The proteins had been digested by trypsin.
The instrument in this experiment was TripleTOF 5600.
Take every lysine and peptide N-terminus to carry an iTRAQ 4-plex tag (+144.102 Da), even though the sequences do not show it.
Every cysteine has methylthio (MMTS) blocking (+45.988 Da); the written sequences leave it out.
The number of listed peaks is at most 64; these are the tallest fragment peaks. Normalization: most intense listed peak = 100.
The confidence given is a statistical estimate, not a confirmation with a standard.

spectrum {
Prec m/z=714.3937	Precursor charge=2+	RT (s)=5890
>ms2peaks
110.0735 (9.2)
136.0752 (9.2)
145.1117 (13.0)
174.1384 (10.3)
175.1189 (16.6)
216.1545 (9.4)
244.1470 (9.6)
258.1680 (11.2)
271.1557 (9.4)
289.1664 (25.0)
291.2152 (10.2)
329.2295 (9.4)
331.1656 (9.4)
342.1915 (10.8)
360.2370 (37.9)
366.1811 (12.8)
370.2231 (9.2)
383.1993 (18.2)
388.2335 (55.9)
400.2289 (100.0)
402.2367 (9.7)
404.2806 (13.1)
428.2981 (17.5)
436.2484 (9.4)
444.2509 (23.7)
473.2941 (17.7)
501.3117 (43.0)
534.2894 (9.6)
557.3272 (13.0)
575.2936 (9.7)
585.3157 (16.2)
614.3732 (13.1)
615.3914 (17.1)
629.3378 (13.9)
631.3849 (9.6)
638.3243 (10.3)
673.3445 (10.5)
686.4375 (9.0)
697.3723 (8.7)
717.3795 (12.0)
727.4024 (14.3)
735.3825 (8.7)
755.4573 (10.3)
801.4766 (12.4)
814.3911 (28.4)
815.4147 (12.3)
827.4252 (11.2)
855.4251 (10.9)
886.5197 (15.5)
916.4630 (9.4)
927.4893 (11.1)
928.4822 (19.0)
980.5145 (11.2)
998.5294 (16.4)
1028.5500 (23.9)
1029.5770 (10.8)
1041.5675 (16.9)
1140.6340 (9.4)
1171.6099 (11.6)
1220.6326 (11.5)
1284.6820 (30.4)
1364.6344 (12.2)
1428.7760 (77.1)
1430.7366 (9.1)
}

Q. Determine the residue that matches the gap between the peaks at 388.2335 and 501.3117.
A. The residue matching the gap of 113.0782 is leucine or isoleucine (L/I), residue mass 113.0841.

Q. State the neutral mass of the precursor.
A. The calculation (m/z − 1.00728) × 2 returns 1426.773 Da.

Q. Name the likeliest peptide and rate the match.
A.
- GSVLLADLDPQR - 98%

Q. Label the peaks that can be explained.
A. a1 (174.1384); y1 (175.1189); b2-H2O (271.1557); b2 (289.1664); a3 (360.2370); b3-H2O (370.2231); y3-NH3 (383.1993); b3 (388.2335); y3 (400.2289); b4 (501.3117); y7 (814.3911); y8 (927.4893)

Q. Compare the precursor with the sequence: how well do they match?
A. The m/z should be 714.4024 in theory, so the error is -12.1 ppm.